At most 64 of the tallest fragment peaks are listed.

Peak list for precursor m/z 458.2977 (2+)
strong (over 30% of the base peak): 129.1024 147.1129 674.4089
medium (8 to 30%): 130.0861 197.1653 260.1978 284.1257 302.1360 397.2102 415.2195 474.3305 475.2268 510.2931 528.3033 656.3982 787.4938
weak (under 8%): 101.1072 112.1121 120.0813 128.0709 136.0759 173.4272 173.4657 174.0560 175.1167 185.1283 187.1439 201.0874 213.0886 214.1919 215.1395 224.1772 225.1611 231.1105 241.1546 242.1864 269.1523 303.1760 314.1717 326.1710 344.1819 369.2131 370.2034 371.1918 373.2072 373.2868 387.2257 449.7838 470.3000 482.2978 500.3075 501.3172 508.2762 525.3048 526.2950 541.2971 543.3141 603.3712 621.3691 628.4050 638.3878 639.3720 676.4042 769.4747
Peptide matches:
#1 KIAETIIK [0.50]
#2 KLAETIIK [0.50]
Observed mass: 914.581 Da
Marked peaks, assuming the first:
101.11 a1
129.10 y1-H2O
130.09 y1-NH3
147.11 y1
214.19 a2
224.18 b2-H2O
225.16 b2-NH3
242.19 b2
260.20 y2
284.13 AET-H2O internal
302.14 AET internal
314.17 IAE internal
326.17 ETI-H2O internal
344.18 ETI internal
415.22 IAET internal
449.78 prec-NH3++
474.33 y4
525.30 b5-H2O
543.31 b5
603.37 y5
628.41 a6
638.39 b6-H2O
639.37 b6-NH3
656.40 b6
674.41 y6
787.49 y7

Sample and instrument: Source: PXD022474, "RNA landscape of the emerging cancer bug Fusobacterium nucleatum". Taxon: Fusobacterium nucleatum subsp. nucleatum ATCC 23726. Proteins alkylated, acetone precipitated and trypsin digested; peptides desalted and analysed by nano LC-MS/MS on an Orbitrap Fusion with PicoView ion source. Sample details: strain: ATCC 23726. The peptides come from proteins digested with trypsin. Mass spectrometer Orbitrap Fusion, fragmentation HCD.